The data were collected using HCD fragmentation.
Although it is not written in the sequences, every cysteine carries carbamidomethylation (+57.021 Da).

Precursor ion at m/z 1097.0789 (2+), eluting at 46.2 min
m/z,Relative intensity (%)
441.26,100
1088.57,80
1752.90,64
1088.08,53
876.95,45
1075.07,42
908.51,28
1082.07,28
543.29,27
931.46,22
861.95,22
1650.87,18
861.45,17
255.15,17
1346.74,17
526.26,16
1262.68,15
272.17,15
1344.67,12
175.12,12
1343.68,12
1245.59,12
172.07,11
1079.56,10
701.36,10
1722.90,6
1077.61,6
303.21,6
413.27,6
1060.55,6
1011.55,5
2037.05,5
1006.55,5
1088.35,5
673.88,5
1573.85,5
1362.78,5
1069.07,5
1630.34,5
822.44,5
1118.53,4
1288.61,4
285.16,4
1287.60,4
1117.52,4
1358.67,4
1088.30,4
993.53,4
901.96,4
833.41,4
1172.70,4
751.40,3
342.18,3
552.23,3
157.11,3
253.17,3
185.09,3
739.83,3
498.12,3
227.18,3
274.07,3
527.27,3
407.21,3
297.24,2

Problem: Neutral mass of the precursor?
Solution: The calculation (m/z − 1.00728) × 2 returns 2192.143 Da.

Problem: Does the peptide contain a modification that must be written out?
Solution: None.

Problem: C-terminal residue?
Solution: R, that is, arginine.

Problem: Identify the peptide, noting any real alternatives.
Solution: GNLRPPSLLQGEVMGTPSSPR - 99%

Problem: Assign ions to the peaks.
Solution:
157.11  y1-H2O
172.07  b2
175.12  y1
185.09  internal PS
227.18  internal LL
255.15  y2-NH3
272.17  y2
285.16  b3
342.18  y3-NH3
413.27  a4
441.26  b4
526.26  y5-NH3
543.29  y5
701.36  y7
876.95  y17++
931.46  y9
1011.55  y19++
1088.08  prec-H2O++
1088.57  prec-NH3++
1117.52  y11
1118.53  y11 M+1
1245.59  y12
1262.68  b12
1358.67  y13
1650.87  b16
1752.90  y17